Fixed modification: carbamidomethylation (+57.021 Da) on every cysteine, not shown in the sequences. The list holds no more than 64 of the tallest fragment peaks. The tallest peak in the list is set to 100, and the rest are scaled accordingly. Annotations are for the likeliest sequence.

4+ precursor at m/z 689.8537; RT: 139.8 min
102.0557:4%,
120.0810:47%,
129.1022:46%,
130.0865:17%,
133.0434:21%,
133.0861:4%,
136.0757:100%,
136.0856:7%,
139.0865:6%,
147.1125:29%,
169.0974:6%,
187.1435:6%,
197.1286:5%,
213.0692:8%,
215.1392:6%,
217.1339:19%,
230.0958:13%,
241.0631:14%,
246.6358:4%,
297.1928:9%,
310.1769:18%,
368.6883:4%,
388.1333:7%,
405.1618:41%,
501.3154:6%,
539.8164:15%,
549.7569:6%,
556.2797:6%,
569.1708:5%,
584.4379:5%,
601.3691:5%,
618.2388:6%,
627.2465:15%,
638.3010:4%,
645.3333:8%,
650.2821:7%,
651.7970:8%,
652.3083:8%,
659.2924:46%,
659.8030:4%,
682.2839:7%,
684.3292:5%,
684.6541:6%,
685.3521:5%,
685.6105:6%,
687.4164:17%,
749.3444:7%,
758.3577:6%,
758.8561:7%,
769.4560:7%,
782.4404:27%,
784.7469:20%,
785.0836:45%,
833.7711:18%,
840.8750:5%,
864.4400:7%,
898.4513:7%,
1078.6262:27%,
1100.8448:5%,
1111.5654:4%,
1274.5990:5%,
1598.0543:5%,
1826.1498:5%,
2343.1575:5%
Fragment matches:
147.1125	y1+ +K
310.1769	y2+ +Y
782.4404	y6+
1078.6262	y9+ +PAK
539.8164	y9++
784.7469	y20+++
833.7711	y21+++ +F
405.1618	b3+ +CPF
549.7569	b9++
651.7970	b11++ +GF
758.3577	b13++ +VN
129.1022	y1-H2O+
130.0865	y1-NH3+
749.3444	b13-H2O++
133.0434	a1+
230.0958	a2+
685.3521	p-H2O++++
169.0974	int(PA)
197.1286	int(PV)
297.1928	int(PAK)
120.0810	imm. F
136.0757	imm. Y
758.8561	b13++ 13C
785.0836	y20+++ 13C
Peptide candidates:
  CPFPLRPDN[+0.9840]GFVNYPAKPVLYYK 85%
  something unlisted 15%
PTMs: deamidation on N9; Molecular formula: C132H190N30O33S; Explained intensity: 64%; Cleavages seen: 9 of 22; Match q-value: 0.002; Measured neutral mass: 2755.386 Da; Residues whose order the peaks leave open: C1-P2, P4-N9, G10-F11, V12-N13, P15-K17, P18-Y21

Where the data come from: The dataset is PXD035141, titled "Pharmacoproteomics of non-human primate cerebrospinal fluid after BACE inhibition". Species of origin: Macaca mulatta. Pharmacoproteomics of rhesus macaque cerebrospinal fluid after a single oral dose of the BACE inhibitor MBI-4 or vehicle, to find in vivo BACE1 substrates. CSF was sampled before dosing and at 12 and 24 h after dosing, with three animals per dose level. Conditions of this sample: material: cerebrospinal fluid. The peptides come from proteins digested with trypsin. Instrument and fragmentation method: Q Exactive, HCD.